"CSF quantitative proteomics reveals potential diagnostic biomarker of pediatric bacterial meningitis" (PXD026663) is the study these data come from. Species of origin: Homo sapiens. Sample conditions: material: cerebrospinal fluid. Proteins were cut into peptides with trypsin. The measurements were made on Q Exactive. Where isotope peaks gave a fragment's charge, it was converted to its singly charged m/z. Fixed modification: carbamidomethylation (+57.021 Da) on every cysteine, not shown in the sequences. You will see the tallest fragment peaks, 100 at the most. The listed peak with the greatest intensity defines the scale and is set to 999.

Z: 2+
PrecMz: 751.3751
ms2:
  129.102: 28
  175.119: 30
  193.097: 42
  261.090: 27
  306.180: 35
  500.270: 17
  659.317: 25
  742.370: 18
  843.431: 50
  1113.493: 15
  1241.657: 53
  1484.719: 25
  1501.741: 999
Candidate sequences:
- MELERPGGNEITR, 0.90
Formula: C61H104N20O22S
Precursor error: +0.1 ppm
Backbone bonds with an ion: 5 of 12
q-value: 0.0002
Protein: Fibrinogen alpha chain (FGA, P02671)
Residues: 259-271
Organism: Homo sapiens
Precursor neutral mass: 1500.736 Da
Stretches of unproven order: M1-E2, L3-E4, P6-E10, I11-T12
Labelled peaks:
- 175.119: y1
- 261.090: b2
- 500.270: y9²⁺
- 659.317: b5
- 742.370: parent-H2O²⁺
- 843.431: y8
- 1113.493: b10
- 1241.657: y11
- 1501.741: parent